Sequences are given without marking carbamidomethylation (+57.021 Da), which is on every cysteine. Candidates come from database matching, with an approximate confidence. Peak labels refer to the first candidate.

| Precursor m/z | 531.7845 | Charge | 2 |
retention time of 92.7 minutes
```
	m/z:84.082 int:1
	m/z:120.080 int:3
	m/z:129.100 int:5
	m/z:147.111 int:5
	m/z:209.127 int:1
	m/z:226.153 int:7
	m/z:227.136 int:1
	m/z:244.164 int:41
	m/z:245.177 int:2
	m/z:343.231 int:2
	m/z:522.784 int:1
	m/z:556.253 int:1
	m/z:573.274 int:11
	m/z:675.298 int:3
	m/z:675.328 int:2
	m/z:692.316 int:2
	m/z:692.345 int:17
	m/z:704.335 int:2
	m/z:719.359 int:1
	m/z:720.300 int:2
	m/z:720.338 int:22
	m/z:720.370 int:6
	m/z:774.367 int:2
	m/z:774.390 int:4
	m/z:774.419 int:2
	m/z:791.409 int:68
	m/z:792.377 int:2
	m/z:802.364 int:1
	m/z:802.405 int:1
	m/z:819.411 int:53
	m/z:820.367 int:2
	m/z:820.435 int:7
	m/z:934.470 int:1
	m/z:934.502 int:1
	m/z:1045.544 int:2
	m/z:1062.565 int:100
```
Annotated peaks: 147.111 is y_1 +K; 244.164 is y_2 +P; 343.231 is y_3 +V; 573.274 is b_6; 720.338 is b_7 +F; 819.411 is b_8 +V; 226.153 is y_2-H2O; 227.136 is y_2-NH3; 556.253 is b_6-NH3; 802.364 is b_8-NH3; 692.345 is a_7; 791.409 is a_8; 522.784 is p-H2O²⁺; 1062.565 is p; 120.080 is imm F
First choice: RTNSGGFVPK (prob. 90%)
Modifications: none
Formula: C46H75N15O14
Theoretical neutral mass: 1061.5618 Da
Matched intensity: 87%
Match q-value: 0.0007

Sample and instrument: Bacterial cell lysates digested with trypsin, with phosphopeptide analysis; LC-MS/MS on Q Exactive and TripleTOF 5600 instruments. Sample conditions: organism: Helicobacter pylori. The proteins were cleaved with trypsin.